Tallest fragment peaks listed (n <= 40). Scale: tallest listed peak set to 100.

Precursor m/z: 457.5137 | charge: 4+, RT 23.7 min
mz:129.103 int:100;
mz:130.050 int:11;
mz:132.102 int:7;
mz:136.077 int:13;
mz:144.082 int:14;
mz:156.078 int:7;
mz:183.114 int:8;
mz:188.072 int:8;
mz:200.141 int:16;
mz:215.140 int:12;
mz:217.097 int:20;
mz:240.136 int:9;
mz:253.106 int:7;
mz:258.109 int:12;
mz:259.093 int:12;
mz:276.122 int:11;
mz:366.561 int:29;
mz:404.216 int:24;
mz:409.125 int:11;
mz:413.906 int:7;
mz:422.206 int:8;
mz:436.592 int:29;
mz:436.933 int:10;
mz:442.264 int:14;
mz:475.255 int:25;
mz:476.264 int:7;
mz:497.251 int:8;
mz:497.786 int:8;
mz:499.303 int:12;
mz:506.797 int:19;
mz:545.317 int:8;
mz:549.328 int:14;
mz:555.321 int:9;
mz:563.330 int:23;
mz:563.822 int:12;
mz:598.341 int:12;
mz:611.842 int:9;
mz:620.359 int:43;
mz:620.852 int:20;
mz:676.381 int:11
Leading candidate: LEKKLRDEINLAKQE (confidence 0.99)
PTMs: none
Formula: C79H139N23O26
Calculated monoisotopic mass: 1826.0262 Da
Mass error: -0.3 ppm
Cleavages seen: 7 of 14
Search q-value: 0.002
Protein match: Stromal interaction molecule 1 (STIM1, Q13586)
Position in protein: 282-296
Taxon: Homo sapiens
Precursor neutral mass: 1826.026 Da
Annotated peaks:
130.05	y1-H2O
215.14	a2
258.11	y2-H2O
259.09	y2-NH3
276.12	y2
404.22	y3
413.91	b10³⁺
442.26	b7²⁺
475.26	y4
497.79	b8-H2O²⁺
506.80	b8²⁺
563.33	b9²⁺
611.84	b10-NH3²⁺
620.36	b10²⁺

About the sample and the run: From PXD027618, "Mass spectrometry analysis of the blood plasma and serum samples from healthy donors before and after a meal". Source organism: Homo sapiens. Recorded for this sample: material: blood serum; clinical group: healthy; extract: endogenous peptides (below 10 kDa ultrafiltrate, C18 desalted). The peptides under study were measured in the absence of a protease digestion step. The instrument used was Q Exactive HF.